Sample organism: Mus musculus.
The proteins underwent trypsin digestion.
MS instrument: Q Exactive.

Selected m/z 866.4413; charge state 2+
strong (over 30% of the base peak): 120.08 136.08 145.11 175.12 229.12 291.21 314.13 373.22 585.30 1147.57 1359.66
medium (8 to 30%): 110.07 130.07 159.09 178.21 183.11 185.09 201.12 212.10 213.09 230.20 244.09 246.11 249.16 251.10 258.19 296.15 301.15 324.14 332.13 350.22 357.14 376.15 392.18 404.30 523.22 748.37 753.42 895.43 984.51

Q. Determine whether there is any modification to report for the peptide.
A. Yes, it bears an iTRAQ 4-plex tag on the N-terminus.

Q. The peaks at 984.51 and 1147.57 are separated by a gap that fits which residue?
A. gap=163.06; residue=tyrosine (Y); residue mass=163.06

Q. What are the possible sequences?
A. [+144.1021]-LDPDYFISSVFER (confidence 0.99)

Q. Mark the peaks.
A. 120.08 -> imm(F); 136.08 -> imm(Y); 145.11 -> intact tag; 175.12 -> y1; 183.11 -> int IS-H2O; 185.09 -> int DP-CO; 201.12 -> int IS; 213.09 -> int DP; 230.20 -> a1; 258.19 -> b1; 373.22 -> b2; 376.15 -> int PDY; 523.22 -> int PDYF; 585.30 -> b4; 748.37 -> b5; 895.43 -> b6; 984.51 -> y8; 1147.57 -> y9; 1359.66 -> y11

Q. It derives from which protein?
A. E3 ubiquitin-protein ligase UBR3 (Ubr3, Q5U430), residues 723 to 735.

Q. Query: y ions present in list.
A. y1, y8, y9 and y11.

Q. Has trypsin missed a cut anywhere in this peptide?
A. No.